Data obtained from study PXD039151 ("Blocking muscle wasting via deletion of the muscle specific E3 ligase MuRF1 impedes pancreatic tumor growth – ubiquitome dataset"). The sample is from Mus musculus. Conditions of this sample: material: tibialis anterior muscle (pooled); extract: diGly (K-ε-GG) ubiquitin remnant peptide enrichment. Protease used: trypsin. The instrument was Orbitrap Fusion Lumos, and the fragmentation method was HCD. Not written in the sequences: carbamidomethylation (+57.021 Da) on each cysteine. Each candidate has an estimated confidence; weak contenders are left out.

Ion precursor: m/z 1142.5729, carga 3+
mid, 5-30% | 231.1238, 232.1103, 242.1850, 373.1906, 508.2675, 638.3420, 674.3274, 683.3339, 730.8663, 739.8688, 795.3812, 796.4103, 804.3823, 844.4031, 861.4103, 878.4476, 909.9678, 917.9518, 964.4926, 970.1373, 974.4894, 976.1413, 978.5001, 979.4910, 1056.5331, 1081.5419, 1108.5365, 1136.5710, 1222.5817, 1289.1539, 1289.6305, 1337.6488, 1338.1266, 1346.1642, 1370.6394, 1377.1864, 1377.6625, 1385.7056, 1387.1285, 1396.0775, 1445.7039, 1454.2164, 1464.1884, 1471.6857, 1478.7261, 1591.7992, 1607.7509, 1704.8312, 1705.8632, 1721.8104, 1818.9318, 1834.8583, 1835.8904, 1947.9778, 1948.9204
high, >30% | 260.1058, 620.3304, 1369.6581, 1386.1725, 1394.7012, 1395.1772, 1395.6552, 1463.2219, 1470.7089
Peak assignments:
| m/z | ion |
|---|---|
| 232.1103 | a2 |
| 242.1850 | int IK |
| 260.1058 | b2 |
| 373.1906 | b3 |
| 508.2675 | y3 |
| 620.3304 | b5-H2O |
| 638.3420 | b5 |
| 674.3274 | b12-H2O++ |
| 683.3339 | b12++ |
| 730.8663 | b13-H2O++ |
| 739.8688 | b13++ |
| 795.3812 | y12-H2O++ |
| 796.4103 | b14++ |
| 804.3823 | y12++ |
| 861.4103 | y13++ |
| 878.4476 | y6 |
| 909.9678 | b16++ |
| 917.9518 | y14++ |
| 974.4894 | y15++ |
| 978.5001 | b17++ |
| 979.4910 | y7 |
| 1081.5419 | y17++ |
| 1108.5365 | y8 |
| 1136.5710 | parent-H2O+++ |
| 1222.5817 | y9 |
| 1289.1539 | y21++ |
| 1337.6488 | y22-NH3++ |
| 1346.1642 | y22++ |
| 1369.6581 | y10 |
| 1385.7056 | y23-H2O++ |
| 1386.1725 | y23-NH3++ |
| 1394.7012 | y23++ |
| 1454.2164 | y24-H2O++ |
| 1463.2219 | y24++ |
| 1470.7089 | y11 |
| 1478.7261 | b13 |
| 1591.7992 | b14 |
| 1607.7509 | y12 |
| 1721.8104 | y13 |
| 1818.9318 | b16 |
| 1834.8583 | y14 |
| 1947.9778 | y15 |
Assignment: CVIKHPNGTQETILLNHTFNETQIEWFR - 99%
Chemical formula: C153H233N43O45S
Precursor error: -0.5 ppm
Bond coverage: 19 of 27
Taxon: Mus musculus
Precursor neutral mass: 3424.697 Da